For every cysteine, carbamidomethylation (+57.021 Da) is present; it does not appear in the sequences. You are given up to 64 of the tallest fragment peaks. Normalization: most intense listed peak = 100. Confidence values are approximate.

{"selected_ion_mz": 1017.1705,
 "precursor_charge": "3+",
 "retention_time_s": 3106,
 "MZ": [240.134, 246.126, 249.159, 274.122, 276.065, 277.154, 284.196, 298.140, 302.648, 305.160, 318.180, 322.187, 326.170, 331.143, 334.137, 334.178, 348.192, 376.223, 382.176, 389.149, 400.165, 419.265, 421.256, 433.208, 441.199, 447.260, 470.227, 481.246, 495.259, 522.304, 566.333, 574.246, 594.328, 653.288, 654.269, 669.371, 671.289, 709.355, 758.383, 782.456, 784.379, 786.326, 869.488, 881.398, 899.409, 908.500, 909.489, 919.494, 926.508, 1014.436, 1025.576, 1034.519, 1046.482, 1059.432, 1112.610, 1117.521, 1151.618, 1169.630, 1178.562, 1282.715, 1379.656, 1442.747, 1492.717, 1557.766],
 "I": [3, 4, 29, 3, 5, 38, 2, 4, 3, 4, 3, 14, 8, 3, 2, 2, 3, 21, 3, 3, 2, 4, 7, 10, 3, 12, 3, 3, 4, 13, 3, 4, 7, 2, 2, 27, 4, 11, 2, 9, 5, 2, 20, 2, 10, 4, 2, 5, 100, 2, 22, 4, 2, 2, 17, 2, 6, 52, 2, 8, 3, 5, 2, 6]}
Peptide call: YIVAFDPLDGSSNIDCLGSVGSIFTVFR
P(correct): 0.99
Chemical formula: C138H209N33O43S; Calculated mass: 3048.4903 Da; Error: -0.2 ppm; Share of listed intensity explained: 89%; Cleavages seen: 22 of 27; Order not shown by the fragments: Y1-I2, P7-L8, G10-S11, S12-N13, F27-R28
Fragment ions: internal CL-CO 246.126; a2 249.159; internal CL 274.122; internal DC 276.065; b2 277.154; internal IVA 284.196; y2-NH3 305.160; internal VAF 318.180; y2 322.187; internal DPL 326.170; internal CLG 331.143; internal AFD 334.137; internal SIF 348.192; b3 376.223; internal IDC 389.149; a4 419.265; y3 421.256; internal VAFD 433.208; internal DPLD 441.199; b4 447.260; internal PLDGS 470.227; internal FTVF 495.259; y4 522.304; a5 566.333; b5 594.328; y5 669.371; b6 709.355; y6 782.456; y7 869.488; y8-H2O 908.500; y8-NH3 909.489; b8 919.494; y8 926.508; y9 1025.576; b9 1034.519; y10 1112.610; y11-H2O 1151.618; y11 1169.630; b11 1178.562; y12 1282.715; b13 1379.656; y13 1442.747; y14 1557.766

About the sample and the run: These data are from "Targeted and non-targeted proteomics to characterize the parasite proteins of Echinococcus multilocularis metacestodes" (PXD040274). The origin of the sample is Echinococcus multilocularis. Sample conditions: material: metacestode vesicle tissue; method: nanoLC C18, Q Exactive, data-dependent label-free. The proteins underwent trypsin digestion. The fragmentation method was HCD.